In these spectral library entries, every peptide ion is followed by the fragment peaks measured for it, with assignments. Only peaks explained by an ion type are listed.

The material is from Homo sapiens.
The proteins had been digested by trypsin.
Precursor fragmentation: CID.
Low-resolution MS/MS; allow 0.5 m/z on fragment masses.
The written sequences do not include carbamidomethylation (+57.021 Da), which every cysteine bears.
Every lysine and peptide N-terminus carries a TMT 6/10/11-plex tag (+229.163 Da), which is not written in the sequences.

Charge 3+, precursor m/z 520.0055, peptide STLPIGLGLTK
<peaks>
376.19 [544] = y1
377.18 [76] = y1 isotope
380.68 [26] = y5++
399.88 [60] = b6++
456.23 [128] = b7++
477.41 [430] = y2
478.51 [47] = y2 isotope
484.74 [480] = b8++
514.02 [744] = parent-H2O+++
541.48 [510] = b9++
572.31 [38] = y3-H2O
590.44 [95] = y3
591.98 [1000] = b10++
629.28 [47] = y4-H2O
647.35 [77] = y4
741.50 [26] = b5
798.30 [31] = b6
911.51 [20] = b7
968.44 [48] = b8
</peaks>
Probability correct: 0.99